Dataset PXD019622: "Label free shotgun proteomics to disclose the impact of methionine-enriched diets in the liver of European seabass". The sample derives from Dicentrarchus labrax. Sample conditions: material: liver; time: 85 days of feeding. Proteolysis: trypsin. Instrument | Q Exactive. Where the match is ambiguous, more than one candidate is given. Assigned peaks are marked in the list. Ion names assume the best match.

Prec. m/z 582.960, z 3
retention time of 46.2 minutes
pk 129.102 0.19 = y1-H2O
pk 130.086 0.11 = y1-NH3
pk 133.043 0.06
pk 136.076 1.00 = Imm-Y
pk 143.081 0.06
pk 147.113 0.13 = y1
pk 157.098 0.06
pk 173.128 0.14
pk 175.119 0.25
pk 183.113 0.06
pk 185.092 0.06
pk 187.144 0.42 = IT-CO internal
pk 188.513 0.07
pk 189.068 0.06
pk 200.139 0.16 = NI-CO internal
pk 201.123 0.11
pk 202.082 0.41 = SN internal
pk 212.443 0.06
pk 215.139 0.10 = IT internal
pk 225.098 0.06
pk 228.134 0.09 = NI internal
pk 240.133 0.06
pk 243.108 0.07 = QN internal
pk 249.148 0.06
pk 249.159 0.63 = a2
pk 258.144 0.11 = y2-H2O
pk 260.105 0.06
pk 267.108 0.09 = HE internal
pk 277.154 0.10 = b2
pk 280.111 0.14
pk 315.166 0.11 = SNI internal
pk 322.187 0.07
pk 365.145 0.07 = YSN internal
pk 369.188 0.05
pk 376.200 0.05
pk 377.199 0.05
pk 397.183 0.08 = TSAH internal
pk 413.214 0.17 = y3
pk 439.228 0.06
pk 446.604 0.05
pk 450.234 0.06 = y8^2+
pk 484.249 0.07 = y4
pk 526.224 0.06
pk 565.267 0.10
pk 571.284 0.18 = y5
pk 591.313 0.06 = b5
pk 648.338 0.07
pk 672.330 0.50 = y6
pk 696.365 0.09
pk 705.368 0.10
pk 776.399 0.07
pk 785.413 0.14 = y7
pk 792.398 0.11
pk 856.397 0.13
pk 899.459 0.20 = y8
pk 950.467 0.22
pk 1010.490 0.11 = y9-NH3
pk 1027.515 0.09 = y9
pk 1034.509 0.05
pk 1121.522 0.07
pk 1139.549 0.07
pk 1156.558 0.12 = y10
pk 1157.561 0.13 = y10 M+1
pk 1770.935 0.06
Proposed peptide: IYSNIEQNITSAHEK
Probability correct: 0.99
Modifications: none | Intensity explained: 66% | Cleavages seen: 10 of 14 | From protein: THO complex subunit 7 (THOC7, E6ZFZ2) | Location: 85-99 | Species: Dicentrarchus labrax | Order not shown by the fragments: I1-Y2, S3-I5, H13-E14